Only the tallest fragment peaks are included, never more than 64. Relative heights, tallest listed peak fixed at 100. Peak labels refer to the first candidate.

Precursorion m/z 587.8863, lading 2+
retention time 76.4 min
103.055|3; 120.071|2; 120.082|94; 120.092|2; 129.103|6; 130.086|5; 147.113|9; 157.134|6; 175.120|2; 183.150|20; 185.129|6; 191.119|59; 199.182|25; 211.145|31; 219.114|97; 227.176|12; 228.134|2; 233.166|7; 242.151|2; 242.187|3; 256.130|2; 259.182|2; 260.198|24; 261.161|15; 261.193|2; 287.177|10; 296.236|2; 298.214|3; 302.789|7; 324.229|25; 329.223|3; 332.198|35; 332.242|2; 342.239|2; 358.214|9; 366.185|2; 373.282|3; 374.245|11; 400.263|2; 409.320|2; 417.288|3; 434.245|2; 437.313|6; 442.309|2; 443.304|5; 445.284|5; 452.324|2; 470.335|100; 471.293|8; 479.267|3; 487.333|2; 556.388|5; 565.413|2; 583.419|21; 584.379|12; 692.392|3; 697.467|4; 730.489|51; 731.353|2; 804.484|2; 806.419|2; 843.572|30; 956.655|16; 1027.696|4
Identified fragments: 147.113 -> y1; 260.198 -> y2; 373.282 -> y3; 470.335 -> y4; 583.419 -> y5; 730.489 -> y6; 843.572 -> y7; 956.655 -> y8; 1027.696 -> y9; 219.114 -> b2; 332.198 -> b3; 445.284 -> b4; 129.103 -> y1-H2O; 130.086 -> y1-NH3; 242.187 -> y2-H2O; 452.324 -> y4-H2O; 191.119 -> a2; 417.288 -> a4; 157.134 -> int(AL-CO); 183.150 -> int(LP-CO); 185.129 -> int(AL); 199.182 -> int(LL-CO); 211.145 -> int(LP); 227.176 -> int(LL); 233.166 -> int(LF-CO); 261.161 -> int(LF); 298.214 -> int(ALL); 324.229 -> int(LPI); 358.214 -> int(FLP); 374.245 -> int(LLF); 437.313 -> int(LPII); 487.333 -> int(LLFL); 120.082 -> Imm-F
Assignment: FALLFLPIIK - 99%
Mods: none
Monoisotopic mass: 1173.7526 Da
Intensity explained: 88%
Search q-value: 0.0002
Measured neutral mass: 1173.758 Da
Stretches of unproven order: none

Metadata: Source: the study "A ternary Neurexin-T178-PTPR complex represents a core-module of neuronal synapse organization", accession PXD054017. Organisms in this study: Mus musculus and Rattus norvegicus. Digested with trypsin. Ions fragmented via HCD.